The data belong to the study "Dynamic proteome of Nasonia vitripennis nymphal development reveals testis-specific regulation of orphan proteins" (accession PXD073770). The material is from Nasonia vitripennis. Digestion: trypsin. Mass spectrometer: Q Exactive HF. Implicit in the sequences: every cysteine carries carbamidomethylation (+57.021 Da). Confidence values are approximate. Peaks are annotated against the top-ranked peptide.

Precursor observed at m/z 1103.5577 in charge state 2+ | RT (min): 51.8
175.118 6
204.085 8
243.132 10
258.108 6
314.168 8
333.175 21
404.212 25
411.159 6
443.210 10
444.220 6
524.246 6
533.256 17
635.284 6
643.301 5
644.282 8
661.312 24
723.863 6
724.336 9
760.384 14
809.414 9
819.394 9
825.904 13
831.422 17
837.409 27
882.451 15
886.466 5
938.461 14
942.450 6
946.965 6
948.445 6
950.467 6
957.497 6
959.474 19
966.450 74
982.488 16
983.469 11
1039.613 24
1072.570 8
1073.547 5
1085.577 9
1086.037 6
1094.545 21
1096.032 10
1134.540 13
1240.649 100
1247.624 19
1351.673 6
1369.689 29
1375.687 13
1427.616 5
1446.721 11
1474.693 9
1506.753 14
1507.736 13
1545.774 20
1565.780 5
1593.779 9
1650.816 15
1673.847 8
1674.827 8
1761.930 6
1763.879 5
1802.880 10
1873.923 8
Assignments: 333.175 is y3 +GEK, 404.212 is y4 +A, 533.256 is y5 +E, 661.312 is y6 +Q, 760.384 is y7 +V, 831.422 is y8 +A, 959.474 is y9 +Q, 1072.570 is y10 +I, 1240.649 is y12 +PA, 1369.689 is y13 +E, 1506.753 is y14 +H, 1593.779 is y15 +S, 1650.816 is y16 +G, 825.904 is y16^2+, 1763.879 is y17 +L, 882.451 is y17^2+, 946.965 is y18^2+ +E, 982.488 is y19^2+ +A, 243.132 is b2 +LE, 314.168 is b3 +A, 443.210 is b4 +E, 837.409 is b8, 966.450 is b9 +E, 1134.540 is b11 +PA, 1247.624 is b12 +I, 1375.687 is b13 +Q, 1446.721 is b14 +A, 723.863 is b14^2+, 1545.774 is b15 +V, 1673.847 is b16 +Q, 1802.880 is b17 +E, 1873.923 is b18 +A, 643.301 is y6-H2O, 644.282 is y6-NH3, 942.450 is y9-NH3, 1351.673 is y13-H2O, 938.461 is y18-NH3^2+, 819.394 is b8-H2O, 948.445 is b9-H2O, 809.414 is a8, 1094.545 is prec-H2O^2+, 258.108 is internal-QE, 411.159 is internal-GSHE
Candidate: LEAELGSHEPAIQAVQEAGEK (almost certain, 99%)
Molecular formula: C94H152N26O35
Theoretical neutral mass: 2205.0913 Da
Mass error: +4.3 ppm
Stretches of unproven order: L1-E2, P10-A11, G19-K21